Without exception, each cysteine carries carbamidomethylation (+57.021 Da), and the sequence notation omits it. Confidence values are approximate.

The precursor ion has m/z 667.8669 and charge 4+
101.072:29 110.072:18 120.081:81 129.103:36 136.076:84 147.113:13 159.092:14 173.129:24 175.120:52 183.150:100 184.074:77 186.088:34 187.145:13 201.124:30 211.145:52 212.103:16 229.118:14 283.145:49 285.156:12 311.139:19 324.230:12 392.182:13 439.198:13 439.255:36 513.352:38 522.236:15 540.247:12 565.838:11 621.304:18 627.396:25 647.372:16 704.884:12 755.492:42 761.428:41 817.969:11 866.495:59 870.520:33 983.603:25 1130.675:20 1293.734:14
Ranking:
  YFQTVGQIPILDYFLDKNPIKR | 99%
Mods: none
Molecular formula: C127H194N30O33
Mass error: -1.5 ppm
Explained intensity: 86%
Cleavages seen: 15 of 21
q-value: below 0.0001
From protein: Benzoate 4-monooxygenase cytochrome P450 (NCU06327, V5IQ66)
Observed mass: 2667.438 Da
Residues whose order the peaks leave open: Y1-F2, V5-I8, P19-K21
Annotated peaks:
| m/z | ion |
|---|---|
| 183.150 | int IP-CO |
| 136.076 | immonium Y |
| 120.081 | immonium F |
| 866.495 | y_14 2+ |
| 211.145 | int IP |
| 175.120 | y_1 |
| 283.145 | a_2 |
| 755.492 | y_6 |
| 761.428 | y_12 2+ |
| 513.352 | y_4 |
| 439.255 | int PILD |
| 186.088 | int GQ |
| 870.520 | y_7 |
| 201.124 | int TV |
| 101.072 | immonium Q |
| 983.603 | y_8 |
| 627.396 | y_5 |
| 173.129 | int TV-CO |
| 1130.675 | y_9 |
| 311.139 | b_2 |
| 621.304 | b_5-H2O |
| 647.372 | y_10 2+ |
| 212.103 | int NP |
| 522.236 | b_4-H2O |
| 1293.734 | y_10 |
| 229.118 | int LD |
| 439.198 | b_3 |
| 392.182 | int LDY |
| 324.230 | int IPI |
| 704.884 | y_11 2+ |
| 540.247 | b_4 |
| 285.156 | int VGQ |
| 565.838 | y_9 2+ |
| 817.969 | y_13 2+ |

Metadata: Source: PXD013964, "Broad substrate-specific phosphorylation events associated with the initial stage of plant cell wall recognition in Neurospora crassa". The sample was taken from Neurospora crassa. The proteins underwent trypsin digestion. The instrument was Q Exactive.